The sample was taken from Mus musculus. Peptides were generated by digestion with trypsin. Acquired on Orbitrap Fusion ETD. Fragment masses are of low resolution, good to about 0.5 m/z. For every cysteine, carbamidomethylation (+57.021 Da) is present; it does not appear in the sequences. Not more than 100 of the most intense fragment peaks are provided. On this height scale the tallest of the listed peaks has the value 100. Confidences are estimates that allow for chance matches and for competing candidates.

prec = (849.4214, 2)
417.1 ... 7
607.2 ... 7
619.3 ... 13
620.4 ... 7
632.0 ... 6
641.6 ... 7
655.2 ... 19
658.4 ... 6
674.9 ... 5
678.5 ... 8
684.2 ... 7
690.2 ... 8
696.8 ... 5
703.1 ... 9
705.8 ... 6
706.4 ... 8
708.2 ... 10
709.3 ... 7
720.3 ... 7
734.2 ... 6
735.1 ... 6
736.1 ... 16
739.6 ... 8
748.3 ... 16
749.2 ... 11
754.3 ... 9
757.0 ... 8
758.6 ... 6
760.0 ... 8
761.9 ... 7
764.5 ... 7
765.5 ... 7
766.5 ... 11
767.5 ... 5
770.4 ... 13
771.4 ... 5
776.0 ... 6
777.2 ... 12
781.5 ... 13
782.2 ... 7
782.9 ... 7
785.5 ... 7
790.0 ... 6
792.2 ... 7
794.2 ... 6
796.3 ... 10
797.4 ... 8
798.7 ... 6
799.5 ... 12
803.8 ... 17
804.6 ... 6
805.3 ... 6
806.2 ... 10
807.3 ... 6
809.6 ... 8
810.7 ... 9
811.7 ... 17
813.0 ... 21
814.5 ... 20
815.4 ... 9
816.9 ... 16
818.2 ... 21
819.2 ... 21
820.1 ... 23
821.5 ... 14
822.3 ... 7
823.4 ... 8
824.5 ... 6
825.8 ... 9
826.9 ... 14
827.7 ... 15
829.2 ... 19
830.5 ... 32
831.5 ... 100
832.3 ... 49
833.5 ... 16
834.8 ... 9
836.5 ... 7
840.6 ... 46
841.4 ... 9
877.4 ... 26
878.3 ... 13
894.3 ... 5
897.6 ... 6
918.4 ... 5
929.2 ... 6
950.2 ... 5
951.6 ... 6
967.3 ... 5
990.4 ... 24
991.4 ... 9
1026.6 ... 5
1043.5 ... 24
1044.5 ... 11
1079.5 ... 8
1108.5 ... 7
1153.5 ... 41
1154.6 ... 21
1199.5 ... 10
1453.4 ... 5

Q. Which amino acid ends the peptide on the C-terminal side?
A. Arginine (R).

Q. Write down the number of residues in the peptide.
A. A total of 15 residues.

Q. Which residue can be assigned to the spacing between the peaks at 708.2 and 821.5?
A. The spacing of 113.3 matches leucine or isoleucine (L/I), whose residue mass is 113.1.

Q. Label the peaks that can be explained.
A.
619.3,y6
748.3,y7
877.4,y8
990.4,y9
1153.5,y10
705.8,y12++
770.4,y13++
417.1,b4
708.2,b6
821.5,b7
1079.5,b9
690.2,b6-H2O
840.6,parent-H2O++
822.3,b7 isotope
878.3,y8 isotope
991.4,y9 isotope
1154.6,y10 isotope

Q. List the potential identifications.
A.
  TGEEKYIEESAASKR - 99%

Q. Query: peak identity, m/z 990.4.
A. The m/z 990.4 peak is y9, meaning the last 9 residues (IEESAASKR), charge 1+.

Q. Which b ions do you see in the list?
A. b4, b6, b7 and b9.

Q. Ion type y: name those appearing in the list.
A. y6, y7, y8, y9, y10, y12 and y13.